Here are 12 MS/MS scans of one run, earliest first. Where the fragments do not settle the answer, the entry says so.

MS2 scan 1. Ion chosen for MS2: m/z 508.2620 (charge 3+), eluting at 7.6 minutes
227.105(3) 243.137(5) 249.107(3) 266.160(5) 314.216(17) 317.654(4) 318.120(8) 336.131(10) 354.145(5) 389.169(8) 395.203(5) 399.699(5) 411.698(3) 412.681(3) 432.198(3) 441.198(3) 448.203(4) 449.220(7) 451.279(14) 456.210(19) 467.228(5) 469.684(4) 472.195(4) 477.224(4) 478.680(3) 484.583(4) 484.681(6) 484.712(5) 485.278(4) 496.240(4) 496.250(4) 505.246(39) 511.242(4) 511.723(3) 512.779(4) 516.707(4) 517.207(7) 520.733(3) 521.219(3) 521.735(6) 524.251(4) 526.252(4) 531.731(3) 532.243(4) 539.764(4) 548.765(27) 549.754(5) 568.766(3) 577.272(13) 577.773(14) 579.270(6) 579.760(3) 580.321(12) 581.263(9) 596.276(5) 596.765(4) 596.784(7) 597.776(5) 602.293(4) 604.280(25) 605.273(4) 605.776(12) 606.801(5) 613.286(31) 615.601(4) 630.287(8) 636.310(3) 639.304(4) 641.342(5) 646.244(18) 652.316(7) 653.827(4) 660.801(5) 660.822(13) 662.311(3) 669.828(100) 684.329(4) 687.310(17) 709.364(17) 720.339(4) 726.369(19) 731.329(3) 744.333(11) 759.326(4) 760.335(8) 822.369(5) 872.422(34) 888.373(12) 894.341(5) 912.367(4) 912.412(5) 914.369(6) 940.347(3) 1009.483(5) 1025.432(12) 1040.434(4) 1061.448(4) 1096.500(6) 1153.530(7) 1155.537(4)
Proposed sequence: unknown

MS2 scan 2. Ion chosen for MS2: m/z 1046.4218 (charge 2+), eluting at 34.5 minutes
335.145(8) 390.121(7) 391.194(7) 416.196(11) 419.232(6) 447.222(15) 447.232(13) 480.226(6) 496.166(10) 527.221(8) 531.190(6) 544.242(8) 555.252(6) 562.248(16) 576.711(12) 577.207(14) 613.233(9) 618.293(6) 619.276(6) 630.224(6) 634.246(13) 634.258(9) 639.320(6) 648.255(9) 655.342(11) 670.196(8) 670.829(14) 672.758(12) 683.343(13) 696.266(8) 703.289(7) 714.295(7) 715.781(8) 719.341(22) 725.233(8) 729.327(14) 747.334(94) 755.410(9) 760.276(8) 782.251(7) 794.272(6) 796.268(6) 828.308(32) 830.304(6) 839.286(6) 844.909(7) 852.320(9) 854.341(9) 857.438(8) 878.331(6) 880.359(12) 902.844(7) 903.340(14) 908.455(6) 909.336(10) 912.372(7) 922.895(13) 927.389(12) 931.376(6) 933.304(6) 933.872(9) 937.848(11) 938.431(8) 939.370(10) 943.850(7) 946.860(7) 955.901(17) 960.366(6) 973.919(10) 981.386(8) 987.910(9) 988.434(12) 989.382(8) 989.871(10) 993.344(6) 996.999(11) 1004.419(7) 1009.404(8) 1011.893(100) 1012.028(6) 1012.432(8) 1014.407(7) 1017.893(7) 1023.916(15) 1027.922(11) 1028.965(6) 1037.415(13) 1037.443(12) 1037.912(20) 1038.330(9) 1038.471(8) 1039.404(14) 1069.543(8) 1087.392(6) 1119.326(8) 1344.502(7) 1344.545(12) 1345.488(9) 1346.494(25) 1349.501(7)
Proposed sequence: ISM[Oxidation]VDGQPC[Carbamidomethyl]C[Carbamidomethyl]VNC[Carbamidomethyl]YEDK isolated at M+1
Confidence in the match: near certain
Order not shown by the fragments: S2-V4, P8-C9, N12-K17
Explained peaks: 419.232 -> a4; 447.222 -> b4; 544.242 -> b5-H2O; 562.248 -> b5; 619.276 -> b6; 672.758 -> y10 2+; 696.266 -> y5-H2O; 719.341 -> a7; 729.327 -> b7-H2O; 747.334 -> b7; 828.308 -> y6; 927.389 -> y7; 989.382 -> y16 2+; 1004.419 -> b9; 1037.415 -> parent-NH3 2+; 1037.912 -> parent-NH3 2+ iso1; 1344.502 -> y10

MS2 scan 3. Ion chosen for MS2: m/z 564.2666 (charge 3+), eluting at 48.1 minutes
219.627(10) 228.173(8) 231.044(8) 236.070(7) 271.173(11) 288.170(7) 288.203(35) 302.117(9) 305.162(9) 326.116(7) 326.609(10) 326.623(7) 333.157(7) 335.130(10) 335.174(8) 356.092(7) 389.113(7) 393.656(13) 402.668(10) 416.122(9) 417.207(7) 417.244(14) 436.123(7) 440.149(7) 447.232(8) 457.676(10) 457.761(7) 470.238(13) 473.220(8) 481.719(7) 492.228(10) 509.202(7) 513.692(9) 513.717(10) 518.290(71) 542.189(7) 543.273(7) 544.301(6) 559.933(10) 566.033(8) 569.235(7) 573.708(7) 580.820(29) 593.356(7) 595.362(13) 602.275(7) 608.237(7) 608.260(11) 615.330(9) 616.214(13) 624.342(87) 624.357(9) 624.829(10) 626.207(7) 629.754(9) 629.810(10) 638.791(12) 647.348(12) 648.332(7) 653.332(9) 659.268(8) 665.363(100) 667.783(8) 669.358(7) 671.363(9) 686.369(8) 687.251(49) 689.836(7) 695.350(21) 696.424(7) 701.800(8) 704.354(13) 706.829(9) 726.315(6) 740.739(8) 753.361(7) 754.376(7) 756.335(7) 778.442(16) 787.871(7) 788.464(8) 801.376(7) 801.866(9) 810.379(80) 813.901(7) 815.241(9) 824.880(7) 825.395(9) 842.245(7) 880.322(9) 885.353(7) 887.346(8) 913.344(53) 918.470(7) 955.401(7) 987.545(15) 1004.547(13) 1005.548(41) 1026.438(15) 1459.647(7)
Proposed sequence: AD[Dehydrated]DC[Carbamidomethyl]SRPEIFTELR
Confidence in the match: toss-up
Lower-ranked matches: ADD[Dehydrated]C[Carbamidomethyl]SRPEIFTELR (toss-up); ADDC[Carbamidomethyl]S[Dehydrated]RPEIFTELR (long shot)
Explained peaks for the first candidate: 271.173 -> y2-NH3; 288.203 -> y2; 335.130 -> b6-H2O 2+; 417.244 -> y3; 470.238 -> internal SRPE; 513.717 -> b9 2+; 518.290 -> y4; 580.820 -> y9 2+; 615.330 -> y10-H2O 2+; 624.342 -> y10 2+; 647.348 -> y5-H2O; 648.332 -> y5-NH3; 665.363 -> y5; 687.251 -> b6; 695.350 -> y11-H2O 2+; 704.354 -> y11 2+; 753.361 -> y12-NH3 2+; 778.442 -> y6; 801.376 -> y13-H2O 2+; 801.866 -> y13-NH3 2+; 810.379 -> y13 2+; 885.353 -> a8; 913.344 -> b8; 1004.547 -> y8; 1026.438 -> b9

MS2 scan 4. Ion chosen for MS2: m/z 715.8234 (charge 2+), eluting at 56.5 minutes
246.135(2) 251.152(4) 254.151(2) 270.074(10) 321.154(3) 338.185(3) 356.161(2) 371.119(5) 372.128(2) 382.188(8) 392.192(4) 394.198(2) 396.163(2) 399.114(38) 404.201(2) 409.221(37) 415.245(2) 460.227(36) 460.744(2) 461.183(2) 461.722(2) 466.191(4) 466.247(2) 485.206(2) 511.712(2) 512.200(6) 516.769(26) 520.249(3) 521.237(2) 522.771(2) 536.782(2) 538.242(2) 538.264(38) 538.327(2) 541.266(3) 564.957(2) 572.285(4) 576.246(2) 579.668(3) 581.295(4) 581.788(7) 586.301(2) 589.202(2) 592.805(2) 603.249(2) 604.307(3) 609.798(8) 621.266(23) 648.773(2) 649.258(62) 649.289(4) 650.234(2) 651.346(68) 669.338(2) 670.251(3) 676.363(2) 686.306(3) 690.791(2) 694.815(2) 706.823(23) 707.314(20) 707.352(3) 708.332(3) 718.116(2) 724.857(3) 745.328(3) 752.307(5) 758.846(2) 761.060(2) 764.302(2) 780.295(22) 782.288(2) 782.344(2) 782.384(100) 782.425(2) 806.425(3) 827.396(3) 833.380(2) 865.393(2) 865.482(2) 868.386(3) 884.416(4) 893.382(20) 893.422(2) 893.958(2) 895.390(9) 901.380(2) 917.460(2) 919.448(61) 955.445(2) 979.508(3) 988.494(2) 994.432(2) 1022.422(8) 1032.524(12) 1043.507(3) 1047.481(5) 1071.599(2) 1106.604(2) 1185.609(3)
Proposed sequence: DN[Ammonia-loss]GELHMIEAYR
Confidence in the match: likely
Explained peaks: 251.152 -> internal LH; 270.074 -> b3; 321.154 -> y2-NH3; 338.185 -> y2; 371.119 -> a4; 382.188 -> internal LHM; 392.192 -> y3-NH3; 399.114 -> b4; 409.221 -> y3; 460.227 -> y7 2+; 511.712 -> b9 2+; 512.200 -> b5; 516.769 -> y8 2+; 520.249 -> y4-H2O; 521.237 -> y4-NH3; 538.264 -> y4; 572.285 -> y9-H2O 2+; 581.295 -> y9 2+; 609.798 -> y10 2+; 621.266 -> a6; 649.258 -> b6; 651.346 -> y5; 706.823 -> parent-H2O 2+; 707.314 -> parent-NH3 2+; 752.307 -> a7; 780.295 -> b7; 782.384 -> y6; 865.393 -> a8; 893.382 -> b8; 919.448 -> y7; 994.432 -> a9; 1022.422 -> b9; 1032.524 -> y8

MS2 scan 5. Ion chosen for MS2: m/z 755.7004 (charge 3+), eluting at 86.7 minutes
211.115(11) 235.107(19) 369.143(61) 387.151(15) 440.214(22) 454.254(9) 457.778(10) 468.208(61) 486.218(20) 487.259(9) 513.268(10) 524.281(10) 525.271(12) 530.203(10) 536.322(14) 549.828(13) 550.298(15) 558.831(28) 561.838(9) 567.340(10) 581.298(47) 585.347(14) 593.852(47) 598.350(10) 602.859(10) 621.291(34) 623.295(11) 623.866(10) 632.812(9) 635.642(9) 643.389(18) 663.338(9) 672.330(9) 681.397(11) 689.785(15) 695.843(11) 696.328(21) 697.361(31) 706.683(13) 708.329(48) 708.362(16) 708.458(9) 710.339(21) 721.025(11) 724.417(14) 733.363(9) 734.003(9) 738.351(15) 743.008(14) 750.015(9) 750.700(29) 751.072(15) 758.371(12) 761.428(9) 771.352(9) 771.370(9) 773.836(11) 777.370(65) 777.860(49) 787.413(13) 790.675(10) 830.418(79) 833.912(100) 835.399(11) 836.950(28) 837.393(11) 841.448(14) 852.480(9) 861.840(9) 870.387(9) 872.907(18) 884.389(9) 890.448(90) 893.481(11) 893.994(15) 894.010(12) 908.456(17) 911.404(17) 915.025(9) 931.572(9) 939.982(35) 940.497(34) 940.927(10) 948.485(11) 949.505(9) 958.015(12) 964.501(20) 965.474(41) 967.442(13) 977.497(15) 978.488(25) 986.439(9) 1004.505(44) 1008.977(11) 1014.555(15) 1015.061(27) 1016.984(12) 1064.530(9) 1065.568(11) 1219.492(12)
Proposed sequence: ENEIIIYEFHFPVDLC[Propionamide]GR
Confidence in the match: long shot
Explained peaks: 468.208 -> b4-H2O; 486.218 -> b4; 581.298 -> b5-H2O; 695.843 -> y11 2+; 733.363 -> y6; 750.015 -> parent-NH3 3+; 758.371 -> b12-NH3 2+; 777.370 -> y12 2+; 830.418 -> y7; 833.912 -> y13 2+; 890.448 -> y14 2+; 977.497 -> y8; 1004.505 -> b8; 1008.977 -> b16-NH3 2+

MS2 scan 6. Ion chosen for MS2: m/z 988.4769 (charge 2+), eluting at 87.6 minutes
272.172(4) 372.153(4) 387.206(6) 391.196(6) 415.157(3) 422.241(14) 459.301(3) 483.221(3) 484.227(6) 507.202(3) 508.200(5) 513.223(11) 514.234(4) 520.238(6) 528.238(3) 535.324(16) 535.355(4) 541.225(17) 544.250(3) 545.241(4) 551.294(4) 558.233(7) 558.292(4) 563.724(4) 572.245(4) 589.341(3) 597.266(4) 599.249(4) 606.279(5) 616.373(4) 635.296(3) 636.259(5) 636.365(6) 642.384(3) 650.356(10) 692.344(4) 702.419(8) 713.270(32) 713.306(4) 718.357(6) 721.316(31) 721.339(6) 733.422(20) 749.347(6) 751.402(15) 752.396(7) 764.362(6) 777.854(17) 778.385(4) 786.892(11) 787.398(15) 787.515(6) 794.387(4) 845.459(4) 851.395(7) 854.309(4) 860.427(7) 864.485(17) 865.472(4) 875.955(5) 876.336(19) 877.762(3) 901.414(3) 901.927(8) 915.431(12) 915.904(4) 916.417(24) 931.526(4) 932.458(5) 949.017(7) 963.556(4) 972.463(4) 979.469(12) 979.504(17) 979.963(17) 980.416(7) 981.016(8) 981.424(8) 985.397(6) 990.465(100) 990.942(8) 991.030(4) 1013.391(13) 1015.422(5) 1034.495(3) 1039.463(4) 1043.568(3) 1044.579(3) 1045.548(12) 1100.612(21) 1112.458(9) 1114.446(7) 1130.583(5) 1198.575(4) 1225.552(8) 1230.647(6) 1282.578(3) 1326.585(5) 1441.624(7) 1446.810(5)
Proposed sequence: C[Pyro-carbamidomethyl]IFHGDYHVLTDIFQK
Confidence in the match: likely
Explained peaks: 422.241 -> y3; 507.202 -> b8 2+; 535.324 -> y4; 541.225 -> b4; 650.356 -> y5; 713.270 -> b6; 718.357 -> y12 2+; 721.316 -> b12 2+; 751.402 -> y6; 777.854 -> b13 2+; 778.385 -> y13-NH3 2+; 786.892 -> y13 2+; 787.398 -> y13 2+ iso1; 851.395 -> b14 2+; 860.427 -> y14 2+; 864.485 -> y7; 876.336 -> b7; 915.431 -> b15 2+; 963.556 -> y8; 979.469 -> parent-H2O 2+; 979.963 -> parent-NH3 2+; 985.397 -> a8; 1013.391 -> b8; 1100.612 -> y9; 1112.458 -> b9; 1225.552 -> b10; 1326.585 -> b11; 1441.624 -> b12

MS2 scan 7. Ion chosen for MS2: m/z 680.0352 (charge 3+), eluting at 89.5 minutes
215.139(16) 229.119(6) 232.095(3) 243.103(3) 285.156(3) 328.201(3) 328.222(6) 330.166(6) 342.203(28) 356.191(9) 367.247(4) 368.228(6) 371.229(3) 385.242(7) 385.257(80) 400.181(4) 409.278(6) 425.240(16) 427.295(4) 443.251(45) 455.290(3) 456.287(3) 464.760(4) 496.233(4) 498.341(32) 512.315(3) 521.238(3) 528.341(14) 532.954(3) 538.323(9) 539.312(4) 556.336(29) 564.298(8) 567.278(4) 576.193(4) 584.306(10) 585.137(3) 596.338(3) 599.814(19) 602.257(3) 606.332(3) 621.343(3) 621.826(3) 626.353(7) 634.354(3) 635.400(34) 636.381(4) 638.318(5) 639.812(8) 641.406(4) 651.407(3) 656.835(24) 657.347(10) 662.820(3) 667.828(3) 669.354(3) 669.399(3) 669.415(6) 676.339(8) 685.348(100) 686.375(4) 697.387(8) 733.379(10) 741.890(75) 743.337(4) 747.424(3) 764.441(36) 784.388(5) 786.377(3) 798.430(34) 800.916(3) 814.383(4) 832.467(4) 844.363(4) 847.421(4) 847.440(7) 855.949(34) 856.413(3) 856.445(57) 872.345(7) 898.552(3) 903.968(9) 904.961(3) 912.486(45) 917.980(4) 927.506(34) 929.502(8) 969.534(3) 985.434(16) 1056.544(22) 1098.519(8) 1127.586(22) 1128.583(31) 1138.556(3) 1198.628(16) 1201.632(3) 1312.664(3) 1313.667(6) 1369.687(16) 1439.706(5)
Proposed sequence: unassigned

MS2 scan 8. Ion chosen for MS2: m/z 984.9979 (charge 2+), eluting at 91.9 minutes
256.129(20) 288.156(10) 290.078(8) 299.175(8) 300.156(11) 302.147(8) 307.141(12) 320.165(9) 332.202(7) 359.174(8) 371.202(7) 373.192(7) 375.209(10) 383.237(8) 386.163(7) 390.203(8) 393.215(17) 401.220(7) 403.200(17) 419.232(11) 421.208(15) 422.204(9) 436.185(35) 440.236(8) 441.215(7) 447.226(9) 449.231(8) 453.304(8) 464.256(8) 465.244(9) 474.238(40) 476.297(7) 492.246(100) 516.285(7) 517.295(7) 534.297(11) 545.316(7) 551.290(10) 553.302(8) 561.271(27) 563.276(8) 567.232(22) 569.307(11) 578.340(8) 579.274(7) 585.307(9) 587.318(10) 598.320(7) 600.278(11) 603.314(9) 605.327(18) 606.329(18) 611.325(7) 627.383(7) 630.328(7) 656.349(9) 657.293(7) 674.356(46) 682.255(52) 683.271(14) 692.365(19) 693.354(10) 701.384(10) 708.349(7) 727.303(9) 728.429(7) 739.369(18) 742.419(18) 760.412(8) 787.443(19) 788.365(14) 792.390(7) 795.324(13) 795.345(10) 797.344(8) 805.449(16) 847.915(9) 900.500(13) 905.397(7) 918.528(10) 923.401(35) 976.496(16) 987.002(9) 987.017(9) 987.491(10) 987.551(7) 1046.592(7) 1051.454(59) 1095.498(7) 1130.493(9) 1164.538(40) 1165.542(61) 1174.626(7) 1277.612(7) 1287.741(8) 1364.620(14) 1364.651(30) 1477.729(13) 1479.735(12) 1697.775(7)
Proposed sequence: TATFAISILQQLDM[Oxidation]E[Carbamidomethyl]SK
Confidence in the match: toss-up
Lower-ranked matches: TATFAISILQQLDM[Oxidation]ESK[Carbamidomethyl] (long shot)
Explained peaks for the first candidate: 256.129 -> b3-H2O; 403.200 -> b4-H2O; 421.208 -> b4; 474.238 -> b5-H2O; 492.246 -> b5; 567.232 -> y4; 587.318 -> b6-H2O; 605.327 -> b6; 630.328 -> y10-H2O 2+; 674.356 -> b7-H2O; 682.255 -> y5; 692.365 -> b7; 739.369 -> y12 2+; 787.443 -> b8-H2O; 795.345 -> y6; 805.449 -> b8; 900.500 -> b9-H2O; 905.397 -> y7-H2O; 918.528 -> b9; 923.401 -> y7; 976.496 -> parent-NH3 2+; 1046.592 -> b10; 1051.454 -> y8; 1164.538 -> y9; 1174.626 -> b11; 1277.612 -> y10; 1287.741 -> b12; 1364.651 -> y11; 1477.729 -> y12

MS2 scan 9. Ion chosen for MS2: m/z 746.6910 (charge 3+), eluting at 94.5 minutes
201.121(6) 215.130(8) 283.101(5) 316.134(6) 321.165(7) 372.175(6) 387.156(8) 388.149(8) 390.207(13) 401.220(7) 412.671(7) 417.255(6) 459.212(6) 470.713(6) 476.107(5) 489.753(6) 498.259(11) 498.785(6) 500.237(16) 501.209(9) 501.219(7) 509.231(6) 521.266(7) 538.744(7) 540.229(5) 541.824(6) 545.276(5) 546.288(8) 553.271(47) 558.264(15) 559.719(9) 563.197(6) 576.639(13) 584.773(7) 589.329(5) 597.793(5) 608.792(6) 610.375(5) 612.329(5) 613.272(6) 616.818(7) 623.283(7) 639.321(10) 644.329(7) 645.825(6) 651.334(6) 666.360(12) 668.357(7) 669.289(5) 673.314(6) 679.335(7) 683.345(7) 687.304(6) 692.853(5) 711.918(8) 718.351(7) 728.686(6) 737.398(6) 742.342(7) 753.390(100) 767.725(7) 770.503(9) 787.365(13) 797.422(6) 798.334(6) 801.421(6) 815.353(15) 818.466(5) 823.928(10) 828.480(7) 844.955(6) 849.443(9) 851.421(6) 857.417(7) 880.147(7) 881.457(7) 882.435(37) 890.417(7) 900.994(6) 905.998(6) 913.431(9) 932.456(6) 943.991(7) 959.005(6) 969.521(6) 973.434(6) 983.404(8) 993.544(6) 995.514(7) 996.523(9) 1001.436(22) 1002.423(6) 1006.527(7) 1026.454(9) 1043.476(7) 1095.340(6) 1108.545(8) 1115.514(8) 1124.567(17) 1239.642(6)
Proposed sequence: SN[Deamidated]GGALANEWLELESLYQSR
Confidence in the match: likely
Lower-ranked matches: SNGGALAN[Deamidated]EWLELESLYQSR (long shot)
Explained peaks for the first candidate: 372.175 -> internal ELE; 388.149 -> b5; 390.207 -> y3; 459.212 -> internal ELES; 489.753 -> y8-NH3 2+; 498.259 -> y8 2+; 501.209 -> internal ANEW; 553.271 -> y4; 666.360 -> y5; 669.289 -> b8-NH3; 753.390 -> y6; 798.334 -> b9-NH3; 815.353 -> b9; 882.435 -> y7; 973.434 -> a10; 983.404 -> b10-H2O; 995.514 -> y8; 1001.436 -> b10; 1124.567 -> y9

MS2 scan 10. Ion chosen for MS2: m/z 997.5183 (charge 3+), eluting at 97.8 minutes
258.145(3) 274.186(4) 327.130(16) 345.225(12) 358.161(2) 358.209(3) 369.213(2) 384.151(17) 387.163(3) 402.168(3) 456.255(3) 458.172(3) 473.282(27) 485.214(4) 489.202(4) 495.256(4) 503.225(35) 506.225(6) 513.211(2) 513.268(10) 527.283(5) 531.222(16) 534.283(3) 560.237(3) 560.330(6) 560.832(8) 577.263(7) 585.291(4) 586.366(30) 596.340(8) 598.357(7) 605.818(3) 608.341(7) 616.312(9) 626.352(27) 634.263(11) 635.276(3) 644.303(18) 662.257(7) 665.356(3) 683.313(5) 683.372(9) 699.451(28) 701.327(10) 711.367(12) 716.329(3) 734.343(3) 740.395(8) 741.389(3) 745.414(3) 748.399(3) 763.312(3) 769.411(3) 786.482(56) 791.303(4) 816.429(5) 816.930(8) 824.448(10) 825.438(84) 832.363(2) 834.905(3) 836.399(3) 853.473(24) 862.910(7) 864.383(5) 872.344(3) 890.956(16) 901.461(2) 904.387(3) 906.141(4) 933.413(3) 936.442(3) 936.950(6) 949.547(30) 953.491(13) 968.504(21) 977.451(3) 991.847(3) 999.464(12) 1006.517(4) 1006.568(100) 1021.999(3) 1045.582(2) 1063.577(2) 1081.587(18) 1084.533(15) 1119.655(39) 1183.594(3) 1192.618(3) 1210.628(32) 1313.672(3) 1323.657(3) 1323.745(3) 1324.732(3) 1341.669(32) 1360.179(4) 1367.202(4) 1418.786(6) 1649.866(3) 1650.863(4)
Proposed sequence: unassigned

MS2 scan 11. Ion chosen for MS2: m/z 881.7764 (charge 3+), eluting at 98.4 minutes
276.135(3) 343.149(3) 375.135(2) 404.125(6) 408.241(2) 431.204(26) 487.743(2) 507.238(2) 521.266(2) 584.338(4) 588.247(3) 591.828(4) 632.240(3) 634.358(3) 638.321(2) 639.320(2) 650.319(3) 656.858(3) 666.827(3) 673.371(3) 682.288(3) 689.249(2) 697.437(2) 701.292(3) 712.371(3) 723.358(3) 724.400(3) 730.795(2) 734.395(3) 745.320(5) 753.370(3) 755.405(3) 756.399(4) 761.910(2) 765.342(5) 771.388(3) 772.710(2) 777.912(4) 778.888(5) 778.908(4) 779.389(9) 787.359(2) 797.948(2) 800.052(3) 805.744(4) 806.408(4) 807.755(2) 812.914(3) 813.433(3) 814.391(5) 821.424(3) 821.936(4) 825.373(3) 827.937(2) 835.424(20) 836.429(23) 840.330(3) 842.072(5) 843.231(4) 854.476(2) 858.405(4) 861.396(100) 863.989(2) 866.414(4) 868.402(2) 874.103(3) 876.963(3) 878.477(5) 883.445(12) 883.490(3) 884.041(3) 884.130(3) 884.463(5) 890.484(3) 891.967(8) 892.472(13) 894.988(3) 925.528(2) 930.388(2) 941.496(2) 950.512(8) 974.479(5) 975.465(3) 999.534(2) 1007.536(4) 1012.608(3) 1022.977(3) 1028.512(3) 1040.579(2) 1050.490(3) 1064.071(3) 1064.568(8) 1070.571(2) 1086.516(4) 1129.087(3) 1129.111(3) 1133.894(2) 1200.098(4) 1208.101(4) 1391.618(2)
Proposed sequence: DIC[Carbamidomethyl]QDILDLLDKNLLPN[Deamidated]AASGESK
Confidence in the match: long shot
Explained peaks: 404.125 -> internal C[Carbamidomethyl]QD; 431.204 -> y9 2+; 487.743 -> y10 2+; 507.238 -> y5; 632.240 -> b5; 745.320 -> b6; 778.888 -> b13 2+; 805.744 -> y22 3+; 835.424 -> b14 2+; 858.405 -> b7; 861.396 -> y9; 883.445 -> b15-NH3 2+; 884.463 -> y17-H2O 2+; 891.967 -> b15 2+; 892.472 -> b15 2+ iso1; 941.496 -> y18-NH3 2+; 974.479 -> y10; 1064.071 -> y20 2+; 1086.516 -> b9; 1208.101 -> y22 2+

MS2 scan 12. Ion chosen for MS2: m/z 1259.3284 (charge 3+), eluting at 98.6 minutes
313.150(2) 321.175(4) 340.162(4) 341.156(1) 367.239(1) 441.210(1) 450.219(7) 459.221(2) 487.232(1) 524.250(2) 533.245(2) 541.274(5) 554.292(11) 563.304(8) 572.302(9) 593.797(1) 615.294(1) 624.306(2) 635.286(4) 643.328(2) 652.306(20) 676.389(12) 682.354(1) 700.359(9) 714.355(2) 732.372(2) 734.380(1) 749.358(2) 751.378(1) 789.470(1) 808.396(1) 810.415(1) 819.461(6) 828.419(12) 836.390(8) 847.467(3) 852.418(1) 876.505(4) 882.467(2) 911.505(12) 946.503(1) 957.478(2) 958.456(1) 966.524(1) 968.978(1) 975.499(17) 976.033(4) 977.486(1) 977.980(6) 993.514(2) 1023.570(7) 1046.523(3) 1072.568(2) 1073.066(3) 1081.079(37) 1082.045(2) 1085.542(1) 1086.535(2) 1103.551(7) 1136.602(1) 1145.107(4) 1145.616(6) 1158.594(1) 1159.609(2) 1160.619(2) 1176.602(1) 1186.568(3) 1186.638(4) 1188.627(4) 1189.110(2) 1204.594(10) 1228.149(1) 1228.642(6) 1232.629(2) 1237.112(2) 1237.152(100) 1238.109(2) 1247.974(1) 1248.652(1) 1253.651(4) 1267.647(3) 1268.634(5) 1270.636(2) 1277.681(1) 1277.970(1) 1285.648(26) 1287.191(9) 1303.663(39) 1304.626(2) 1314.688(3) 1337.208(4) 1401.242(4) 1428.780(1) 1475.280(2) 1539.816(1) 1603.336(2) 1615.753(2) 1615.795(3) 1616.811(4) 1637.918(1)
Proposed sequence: TQQTIQQFQTVPPQPNQPSPLLQYFSTLLESSK isolated at M+2
Confidence in the match: likely
Lower-ranked matches: TQQTIQQFQTVPPQPN[Deamidated]QPSPLLQYFSTLLESSK isolated at M+1 (long shot)
Explained peaks for the first candidate: 313.150 -> internal QPS; 321.175 -> y3; 340.162 -> b3-H2O; 441.210 -> b4-H2O; 450.219 -> y4; 459.221 -> b4; 524.250 -> internal PNQPS; 554.292 -> b5-H2O; 563.304 -> y5; 572.302 -> b5; 643.328 -> y11-NH3 2+; 676.389 -> y6; 682.354 -> b6-H2O; 700.359 -> b6; 810.415 -> b7-H2O; 828.419 -> b7; 957.478 -> b8-H2O; 958.456 -> b8-NH3; 975.499 -> b8; 993.514 -> y9-H2O; 1085.542 -> b9-H2O; 1086.535 -> b9-NH3; 1103.551 -> b9; 1176.602 -> a10; 1186.568 -> b10-H2O; 1204.594 -> b10; 1285.648 -> b11-H2O; 1303.663 -> b11

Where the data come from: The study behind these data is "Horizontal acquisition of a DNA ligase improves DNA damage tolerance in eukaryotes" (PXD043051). Taxonomy: Adineta vaga. Sample conditions: material: whole animal soluble protein extract. Cleavage enzyme: trypsin. Acquisition instrument: timsTOF Pro.